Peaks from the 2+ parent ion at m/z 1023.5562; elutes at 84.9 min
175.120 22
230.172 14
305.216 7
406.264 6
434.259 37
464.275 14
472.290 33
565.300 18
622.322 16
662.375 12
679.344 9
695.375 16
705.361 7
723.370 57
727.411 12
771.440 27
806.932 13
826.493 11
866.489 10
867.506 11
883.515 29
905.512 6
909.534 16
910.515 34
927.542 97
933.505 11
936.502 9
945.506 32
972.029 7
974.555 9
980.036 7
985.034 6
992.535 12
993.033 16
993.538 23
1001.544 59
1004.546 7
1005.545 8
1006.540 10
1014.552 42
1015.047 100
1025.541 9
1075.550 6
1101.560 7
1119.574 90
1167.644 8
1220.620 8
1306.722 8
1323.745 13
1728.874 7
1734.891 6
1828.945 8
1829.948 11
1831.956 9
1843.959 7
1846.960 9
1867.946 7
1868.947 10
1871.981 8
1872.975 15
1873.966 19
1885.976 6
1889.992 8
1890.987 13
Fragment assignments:
* 175.120 = y1 +R
* 472.290 = y4 +PVT
* 826.493 = y7 +PTR
* 927.542 = y8 +T
* 464.275 = y8(2+)
* 1323.745 = y12
* 662.375 = y12(2+)
* 806.932 = y15(2+) +MGT
* 434.259 = b1 +[+304.2071]-E
* 565.300 = b2 +M
* 622.322 = b3 +G
* 723.370 = b4 +T
* 933.505 = b6 +PL
* 1004.546 = b7 +A
* 1119.574 = b8 +D
* 1220.620 = b9 +T
* 1871.981 = b15
* 936.502 = b15(2+)
* 909.534 = y8-18
* 910.515 = y8-17
* 1025.541 = y9-17
* 1306.722 = y12-17
* 705.361 = b4-18
* 1101.560 = b8-18
* 406.264 = a1
* 695.375 = a4
* 905.512 = a6
* 1014.552 = precursor-18(2+)
* 1015.047 = precursor-17(2+)
* 305.216 = cleaved tag
* 1005.545 = b7+i
* 1006.540 = b7+2i
* 1872.975 = b15+i
* 1873.966 = b15+2i
Possible sequences:
  [+304.2071]-EMGTPLADTPTRPVTR, almost certain
Molecular formula: C81[13C]7H149N23[15N]2O28S
Share of listed intensity explained: 66%
Bonds covered: 10 of 15
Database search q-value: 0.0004
Protein match: Dihydropyrimidinase-related protein 5 (Dpysl5, Q9EQF6)
Position in protein: 506-521
Residues the ladder does not order: P5-L6, P10-R12, P13-T15

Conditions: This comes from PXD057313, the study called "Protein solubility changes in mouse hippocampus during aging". The sample material stems from Mus musculus. Sample details: run type: fraction series; material: hippocampus; fraction: 34. Protein digestion was performed with trypsin. Measured on Orbitrap Exploris 480 (HCD).